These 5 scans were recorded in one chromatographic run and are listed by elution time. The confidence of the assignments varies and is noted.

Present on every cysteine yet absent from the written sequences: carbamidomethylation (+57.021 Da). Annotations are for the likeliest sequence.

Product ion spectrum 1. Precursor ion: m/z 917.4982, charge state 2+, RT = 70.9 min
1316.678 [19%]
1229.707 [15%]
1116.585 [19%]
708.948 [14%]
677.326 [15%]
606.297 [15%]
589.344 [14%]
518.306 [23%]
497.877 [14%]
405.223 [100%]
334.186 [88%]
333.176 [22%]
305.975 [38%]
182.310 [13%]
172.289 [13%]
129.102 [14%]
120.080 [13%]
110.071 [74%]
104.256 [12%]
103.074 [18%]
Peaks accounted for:
- imm. H, 110.071
- y1-H2O, 129.102
- y3, 333.176
- b3, 334.186
- b4, 405.223
- b5, 518.306
- b6, 589.344
- y6, 677.326
- y13, 1316.678
Sequence: (+26)-VAHALAEGLGVIACIGEK
Estimated confidence: doubtful

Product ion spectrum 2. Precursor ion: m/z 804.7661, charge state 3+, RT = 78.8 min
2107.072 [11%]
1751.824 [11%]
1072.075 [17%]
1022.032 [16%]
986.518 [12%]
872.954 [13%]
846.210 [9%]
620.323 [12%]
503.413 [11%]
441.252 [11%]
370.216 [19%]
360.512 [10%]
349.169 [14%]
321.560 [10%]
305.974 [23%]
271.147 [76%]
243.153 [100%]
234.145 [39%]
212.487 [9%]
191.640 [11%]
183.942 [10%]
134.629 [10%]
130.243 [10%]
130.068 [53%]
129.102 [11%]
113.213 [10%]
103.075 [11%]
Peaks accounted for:
- y1-H2O, 129.102
- y2, 234.145
- a2, 243.153
- b2, 271.147
- y3, 349.169
- b3, 370.216
- b4, 441.252
- y6, 620.323
- y16^2, 872.954
- y18^2, 986.518
- y19^2, 1022.032
Sequence: (+26)-IMVANIEEVLQRGEALSALDSK
Estimated confidence: tentative

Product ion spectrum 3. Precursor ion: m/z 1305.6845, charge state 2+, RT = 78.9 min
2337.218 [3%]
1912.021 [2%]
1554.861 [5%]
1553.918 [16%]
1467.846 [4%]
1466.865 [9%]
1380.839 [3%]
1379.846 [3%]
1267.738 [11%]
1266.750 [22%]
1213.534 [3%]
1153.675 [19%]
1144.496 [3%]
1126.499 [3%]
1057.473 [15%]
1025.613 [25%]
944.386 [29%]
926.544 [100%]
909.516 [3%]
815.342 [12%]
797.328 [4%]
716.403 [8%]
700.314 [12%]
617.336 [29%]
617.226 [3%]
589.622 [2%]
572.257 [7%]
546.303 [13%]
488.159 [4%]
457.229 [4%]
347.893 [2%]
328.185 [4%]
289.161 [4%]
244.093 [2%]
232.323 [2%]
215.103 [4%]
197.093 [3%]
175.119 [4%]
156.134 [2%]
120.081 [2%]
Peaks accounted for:
- y1, 175.119
- b2-H2O, 197.093
- b2, 215.103
- internal DQ, 244.093
- y2, 289.161
- b3, 328.185
- b4, 457.229
- y5, 546.303
- b5, 572.257
- y6, 617.336
- b6, 700.314
- y7, 716.403
- b7-H2O, 797.328
- b7, 815.342
- y9-NH3, 909.516
- y9, 926.544
- b8, 944.386
- y10, 1025.613
- b9, 1057.473
- b10-H2O, 1126.499
- b10, 1144.496
- y11, 1153.675
- b11-H2O, 1213.534
- y12, 1266.750
- y13, 1379.846
- y13 iso1, 1380.839
- y14, 1466.865
- y15, 1553.918
Sequence: (+26)-TSIEDQDELSSLLQVPLVAGTVNR
Estimated confidence: fairly confident
Mods: an acetaldehyde adduct on the N-terminus | Share of listed intensity explained: 90% | Order taken from the database: T1-S2, P16-L17, G20-V22

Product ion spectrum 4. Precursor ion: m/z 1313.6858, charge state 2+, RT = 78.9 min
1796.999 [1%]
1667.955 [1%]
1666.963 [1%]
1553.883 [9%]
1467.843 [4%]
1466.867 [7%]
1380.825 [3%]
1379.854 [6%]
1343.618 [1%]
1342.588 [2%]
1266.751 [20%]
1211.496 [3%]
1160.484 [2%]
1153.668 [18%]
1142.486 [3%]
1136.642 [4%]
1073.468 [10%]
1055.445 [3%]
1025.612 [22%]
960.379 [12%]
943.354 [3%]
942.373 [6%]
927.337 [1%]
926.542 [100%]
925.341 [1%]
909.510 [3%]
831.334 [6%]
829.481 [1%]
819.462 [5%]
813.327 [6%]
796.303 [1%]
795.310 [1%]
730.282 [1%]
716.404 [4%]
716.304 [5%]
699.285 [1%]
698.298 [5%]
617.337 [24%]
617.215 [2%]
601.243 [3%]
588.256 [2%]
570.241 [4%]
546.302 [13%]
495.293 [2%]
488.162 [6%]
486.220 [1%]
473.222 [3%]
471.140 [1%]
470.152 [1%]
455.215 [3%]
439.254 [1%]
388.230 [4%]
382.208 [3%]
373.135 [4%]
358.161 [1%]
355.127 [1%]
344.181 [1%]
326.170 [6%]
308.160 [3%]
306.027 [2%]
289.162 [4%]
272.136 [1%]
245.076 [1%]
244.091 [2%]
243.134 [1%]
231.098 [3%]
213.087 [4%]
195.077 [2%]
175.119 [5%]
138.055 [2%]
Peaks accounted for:
- y1, 175.119
- b2-H2O, 213.087
- b2, 231.098
- internal IE, 243.134
- internal DQ, 244.091
- internal ED, 245.076
- y2-NH3, 272.136
- y2, 289.162
- b3-H2O, 326.170
- b3, 344.181
- internal EDQ-H2O, 355.127
- internal IED, 358.161
- internal EDQ, 373.135
- y3, 388.230
- b4-H2O, 455.215
- b4, 473.222
- internal IEDQ, 486.220
- internal EDQD, 488.162
- y5, 546.302
- b5-H2O, 570.241
- b5, 588.256
- y6, 617.337
- b6-H2O, 698.298
- b6-NH3, 699.285
- b6, 716.304
- y7, 716.404
- b7-H2O, 813.327
- y8, 829.481
- b7, 831.334
- y9-NH3, 909.510
- y9, 926.542
- b8-H2O, 942.373
- b8-NH3, 943.354
- b8, 960.379
- y10, 1025.612
- b9-H2O, 1055.445
- b9, 1073.468
- y11-NH3, 1136.642
- b10-H2O, 1142.486
- y11, 1153.668
- b10, 1160.484
- y12, 1266.751
- b12-H2O, 1342.588
- y13, 1379.854
- y14, 1466.867
- y15, 1553.883
- y16, 1666.963
- y16 iso1, 1667.955
Sequence: (ac)-TSIEDQDELSSLLQVPLVAGTVNR
Estimated confidence: leaning

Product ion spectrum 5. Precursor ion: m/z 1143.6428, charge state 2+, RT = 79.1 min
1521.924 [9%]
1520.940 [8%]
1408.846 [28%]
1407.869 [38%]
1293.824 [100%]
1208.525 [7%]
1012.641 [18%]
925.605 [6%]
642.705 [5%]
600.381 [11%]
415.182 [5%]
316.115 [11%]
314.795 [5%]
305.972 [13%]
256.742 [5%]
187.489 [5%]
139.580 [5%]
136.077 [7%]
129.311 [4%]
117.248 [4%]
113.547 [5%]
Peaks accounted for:
- imm. Y, 136.077
- internal DAE, 316.115
- b4, 415.182
- y6, 600.381
- y9, 925.605
- y10, 1012.641
- y13, 1293.824
- y14, 1407.869
- y15, 1520.940
Sequence: VDAEYTSLNPALSLLVAALAVR
Estimated confidence: fairly confident
Mods: none | Share of listed intensity explained: 68% | Order taken from the database: V1-E4, Y5-S7, P10-L12, L14-V16, A17-R22

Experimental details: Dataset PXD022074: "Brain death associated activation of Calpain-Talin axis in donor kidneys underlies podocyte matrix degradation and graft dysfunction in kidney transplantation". The material is from Homo sapiens. The study asks whether proteolytic degradation of podocyte cytoskeletal proteins in kidneys donated after brain death relates to post-transplant graft dysfunction. Pooled donor kidney biopsies from suboptimal and good outcome groups were separated by SDS-PAGE, and gel lanes were cut into slices for protein topography and migration analysis (PROTOMAP). Each pool was run in two aliquot lanes. Sample conditions: run type: fraction series; material: kidney cortex biopsy, pooled; fraction: gel slice 19. The peptides result from digestion with trypsin. Instrument: Q Exactive HF.